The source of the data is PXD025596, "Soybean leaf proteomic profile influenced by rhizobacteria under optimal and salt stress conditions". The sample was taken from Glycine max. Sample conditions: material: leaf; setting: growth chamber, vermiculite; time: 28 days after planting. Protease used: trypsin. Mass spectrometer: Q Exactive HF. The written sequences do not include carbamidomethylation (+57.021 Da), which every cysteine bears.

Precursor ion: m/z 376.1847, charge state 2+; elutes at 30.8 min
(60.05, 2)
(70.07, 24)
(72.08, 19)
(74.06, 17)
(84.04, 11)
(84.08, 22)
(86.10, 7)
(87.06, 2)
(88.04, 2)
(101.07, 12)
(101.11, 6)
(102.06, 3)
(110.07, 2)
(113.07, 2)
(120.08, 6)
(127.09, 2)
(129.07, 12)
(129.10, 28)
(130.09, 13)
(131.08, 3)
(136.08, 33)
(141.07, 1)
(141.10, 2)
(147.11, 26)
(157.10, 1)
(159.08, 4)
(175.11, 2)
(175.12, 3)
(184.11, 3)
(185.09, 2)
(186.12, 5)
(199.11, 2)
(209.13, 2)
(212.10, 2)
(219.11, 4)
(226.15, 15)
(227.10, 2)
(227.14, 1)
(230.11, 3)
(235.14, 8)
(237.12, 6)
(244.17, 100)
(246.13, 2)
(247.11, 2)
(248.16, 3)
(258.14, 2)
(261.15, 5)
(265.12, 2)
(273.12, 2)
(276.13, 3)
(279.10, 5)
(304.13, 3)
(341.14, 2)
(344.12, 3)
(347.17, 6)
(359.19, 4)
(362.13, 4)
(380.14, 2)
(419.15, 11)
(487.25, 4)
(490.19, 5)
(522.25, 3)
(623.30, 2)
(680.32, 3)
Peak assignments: 147.11 y1 | 244.17 y2 | 359.19 y3 | 522.25 y4 | 623.30 y5 | 680.32 y6 | 129.07 b2 | 230.11 b3 | 129.10 y1-H2O | 130.09 y1-NH3 | 226.15 y2-H2O | 227.14 y2-NH3 | 212.10 b3-H2O | 490.19 b5-H2O | 101.07 a2 | 131.08 int(GT-CO) | 141.07 int(GT-H2O) | 159.08 int(GT) | 237.12 int(TY-CO) | 247.11 int(TY-H2O) | 265.12 int(TY) | 279.10 int(YD) | 362.13 int(TYD-H2O) | 380.14 int(TYD) | 70.07 P immonium | 74.06 T immonium | 84.08 K-NH3 immonium | 88.04 D immonium | 101.11 K immonium | 136.08 Y immonium
Proposed peptides:
1) AGTYDPK 0.99
Modified residues: none | Calculated mass: 750.3548 Da | Precursor neutral mass: 750.355 Da | Order not shown by the fragments: none